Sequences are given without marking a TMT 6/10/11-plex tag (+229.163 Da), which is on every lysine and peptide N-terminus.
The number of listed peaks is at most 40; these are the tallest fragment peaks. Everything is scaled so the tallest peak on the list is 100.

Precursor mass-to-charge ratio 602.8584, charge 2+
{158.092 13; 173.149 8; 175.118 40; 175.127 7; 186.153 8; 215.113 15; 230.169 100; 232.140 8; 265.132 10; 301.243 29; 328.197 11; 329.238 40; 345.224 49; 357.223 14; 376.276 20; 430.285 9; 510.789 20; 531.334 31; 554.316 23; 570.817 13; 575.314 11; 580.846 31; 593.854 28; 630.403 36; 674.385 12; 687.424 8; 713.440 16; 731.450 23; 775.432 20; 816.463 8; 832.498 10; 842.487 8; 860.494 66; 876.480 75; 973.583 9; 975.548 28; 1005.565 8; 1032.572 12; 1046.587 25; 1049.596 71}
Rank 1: VTTVTEIGR
Confidence in the match: 99%
Next best: none in contention
Elemental formula: C49[13C]4H94N13[15N]O17 | Error: -0.3 ppm | Cleavages seen: 8 of 8 | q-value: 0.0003 | Order not fixed by the main ion series: none
Ions assigned: 158.092: y(1)-NH3; 175.118: y(1); 215.113: y(2)-NH3; 230.169: cleaved tag; 232.140: y(2); 301.243: a(1); 328.197: y(3)-NH3; 329.238: b(1); 345.224: y(3); 430.285: b(2); 531.334: b(3); 575.314: y(5); 593.854: precursor-H2O 2+; 630.403: b(4); 674.385: y(6); 713.440: b(5)-H2O; 731.450: b(5); 775.432: y(7); 832.498: a(6); 842.487: b(6)-H2O; 860.494: b(6); 876.480: y(8); 973.583: b(7)

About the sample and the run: The sample comes from Canis lupus familiaris. Experimental condition: strain: MDCK-II. The protein sample was treated with trypsin for digestion. Measured on Orbitrap Fusion Lumos.